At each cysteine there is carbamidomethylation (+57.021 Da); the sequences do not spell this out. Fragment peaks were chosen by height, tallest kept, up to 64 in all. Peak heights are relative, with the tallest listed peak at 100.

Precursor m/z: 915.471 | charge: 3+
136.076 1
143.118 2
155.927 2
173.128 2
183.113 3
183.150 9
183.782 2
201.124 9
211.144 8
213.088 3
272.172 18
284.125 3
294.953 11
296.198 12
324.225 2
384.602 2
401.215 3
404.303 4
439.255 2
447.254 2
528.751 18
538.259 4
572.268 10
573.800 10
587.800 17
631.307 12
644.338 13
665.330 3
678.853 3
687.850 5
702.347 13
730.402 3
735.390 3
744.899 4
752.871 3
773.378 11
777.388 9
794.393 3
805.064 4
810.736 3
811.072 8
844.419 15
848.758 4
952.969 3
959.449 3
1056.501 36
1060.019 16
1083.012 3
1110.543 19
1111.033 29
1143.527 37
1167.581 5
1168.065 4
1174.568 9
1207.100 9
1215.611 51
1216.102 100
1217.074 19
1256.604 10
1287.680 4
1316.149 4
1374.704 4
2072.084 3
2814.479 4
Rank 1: LSLPLTTNYRDNVISPDAAATEEPR via the M+1 peak - 0.50; LSLPLTTNYRDN[Deamidated]VISPDAAATEEPR - 0.35
Protein: Protocadherin-12 (PCDH12, Q9NPG4); Position in protein: 1061-1085; Protein's organism: Homo sapiens; Neutral mass: 2743.391 Da (M+1 peak)
Marked peaks under the best match:
136.076: Imm-Y
173.128: a2
183.113: b2-H2O
183.150: int LP-CO
201.124: b2
211.144: int LP
213.088: int PD
272.172: y2
284.125: int PDA
296.198: b3-H2O
401.215: y3
528.751: y10 2+
572.268: y11 2+
631.307: y5
702.347: y6
735.390: b13-H2O 2+
773.378: y7
810.736: y22 3+
811.072: y22 3+ isotope
844.419: y8
959.449: y9
1056.501: y10
1060.019: y19 2+
1110.543: y20 2+
1143.527: y11
1207.100: y22-NH3 2+
1215.611: y22 2+
1256.604: y12

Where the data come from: The origin of the sample is Homo sapiens. Proteins were digested with trypsin. These are HCD spectra.